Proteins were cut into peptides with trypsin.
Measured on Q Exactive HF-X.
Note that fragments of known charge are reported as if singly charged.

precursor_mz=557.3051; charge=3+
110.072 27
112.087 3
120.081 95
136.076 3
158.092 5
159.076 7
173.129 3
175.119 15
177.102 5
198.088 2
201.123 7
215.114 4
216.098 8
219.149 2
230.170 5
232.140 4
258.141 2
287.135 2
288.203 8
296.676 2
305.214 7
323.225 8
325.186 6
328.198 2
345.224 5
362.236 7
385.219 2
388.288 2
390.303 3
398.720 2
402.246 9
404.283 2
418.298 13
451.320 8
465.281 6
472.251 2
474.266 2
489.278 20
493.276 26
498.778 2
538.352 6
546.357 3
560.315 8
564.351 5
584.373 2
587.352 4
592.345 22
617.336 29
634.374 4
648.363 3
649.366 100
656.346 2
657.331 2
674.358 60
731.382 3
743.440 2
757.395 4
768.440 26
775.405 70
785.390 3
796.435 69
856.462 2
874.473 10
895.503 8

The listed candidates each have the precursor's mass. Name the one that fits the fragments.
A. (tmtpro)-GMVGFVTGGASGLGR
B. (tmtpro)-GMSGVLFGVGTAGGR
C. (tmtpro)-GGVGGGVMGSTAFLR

Select A ((tmtpro)-GMVGFVTGGASGLGR).

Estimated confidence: secure
Peaks accounted for: y1 at 175.119, y2 at 232.140, y3 at 345.224, y4 at 402.246, y5 at 489.278, y6 at 560.315, y7 at 617.336, y8 at 674.358, y9 at 775.405, y10 at 874.473, b1 at 362.236, b2 at 493.276, b3 at 592.345, b4 at 649.366, b5 at 796.435, b6 at 895.503, y1-NH3 at 158.092, y2-NH3 at 215.114, y3-NH3 at 328.198, y4-NH3 at 385.219, y5-NH3 at 472.251, y8-H2O at 656.346, y8-NH3 at 657.331, y9-H2O at 757.395, y10-H2O at 856.462, a2 at 465.281, a3 at 564.351, a5 at 768.440, int TG at 159.076, int VT-CO at 173.129, int TGG-H2O at 198.088, int VT at 201.123, int TGG at 216.098, int TGGA at 287.135, immonium R-NH3 at 112.087, immonium F at 120.081, cleaved tag at 305.214